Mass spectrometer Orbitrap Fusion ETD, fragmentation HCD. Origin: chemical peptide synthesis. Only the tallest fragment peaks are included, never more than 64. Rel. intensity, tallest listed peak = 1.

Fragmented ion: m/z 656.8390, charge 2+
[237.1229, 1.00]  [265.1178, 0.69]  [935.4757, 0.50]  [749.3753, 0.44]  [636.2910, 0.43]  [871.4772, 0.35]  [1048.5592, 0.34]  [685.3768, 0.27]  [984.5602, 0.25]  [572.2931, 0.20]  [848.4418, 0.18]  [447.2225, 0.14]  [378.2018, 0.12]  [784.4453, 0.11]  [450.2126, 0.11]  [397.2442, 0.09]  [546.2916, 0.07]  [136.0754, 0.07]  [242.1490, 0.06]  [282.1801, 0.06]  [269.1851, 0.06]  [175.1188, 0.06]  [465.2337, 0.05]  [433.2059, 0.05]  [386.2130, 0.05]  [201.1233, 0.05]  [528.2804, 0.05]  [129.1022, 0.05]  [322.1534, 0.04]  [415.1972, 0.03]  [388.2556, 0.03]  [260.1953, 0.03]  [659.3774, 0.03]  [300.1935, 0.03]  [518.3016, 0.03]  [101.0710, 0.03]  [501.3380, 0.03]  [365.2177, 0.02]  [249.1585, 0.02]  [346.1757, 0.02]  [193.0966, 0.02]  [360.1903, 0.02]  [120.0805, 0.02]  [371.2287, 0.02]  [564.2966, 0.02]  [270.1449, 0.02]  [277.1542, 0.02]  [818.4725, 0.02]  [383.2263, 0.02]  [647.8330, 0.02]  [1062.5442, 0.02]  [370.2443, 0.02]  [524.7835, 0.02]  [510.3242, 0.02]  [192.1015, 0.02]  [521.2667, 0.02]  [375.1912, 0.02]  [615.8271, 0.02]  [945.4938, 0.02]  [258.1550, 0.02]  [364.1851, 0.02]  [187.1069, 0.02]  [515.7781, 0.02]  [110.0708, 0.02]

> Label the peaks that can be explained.
175.1188: y1 +R | 322.1534: y2 +M[Oxidation] | 450.2126: y3 +Q | 636.2910: y4 +W | 749.3753: y5 +L | 375.1912: y5 2+ | 848.4418: y6 +V | 935.4757: y7 +S | 1048.5592: y8 +L | 524.7835: y8 2+ | 265.1178: b2 +TY | 378.2018: b3 +L | 465.2337: b4 +S | 564.2966: b5 +V | 258.1550: y2-CH4SO | 386.2130: y3-CH4SO | 572.2931: y4-CH4SO | 685.3768: y5-CH4SO | 784.4453: y6-CH4SO | 871.4772: y7-CH4SO | 984.5602: y8-CH4SO | 515.7781: y8-H2O 2+ | 360.1903: b3-H2O | 447.2225: b4-H2O | 546.2916: b5-H2O | 659.3774: b6-H2O | 237.1229: a2 | 647.8330: precursor-H2O 2+ | 187.1069: internal-SV | 201.1233: internal-LS | 249.1585: internal-YL-CO | 277.1542: internal-YL | 282.1801: internal-LSV-H2O | 300.1935: internal-LSV | 346.1757: internal-YLS-H2O | 364.1851: internal-YLS | 101.0710: Imm-Q | 136.0754: Imm-Y

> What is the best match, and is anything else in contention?
1. TYLSVLWQM[Oxidation]R [0.99]

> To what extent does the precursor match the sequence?
Since the calculated m/z is 656.8395, the error works out to -0.8 ppm.

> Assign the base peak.
The peak at m/z 237.1229 belongs to a2, i.e. the first 2 residues (TY), charge 1+, minus CO.

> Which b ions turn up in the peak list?
b2, b3, b4 and b5.

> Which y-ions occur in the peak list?
y1, y2, y3, y4, y5, y6, y7 and y8.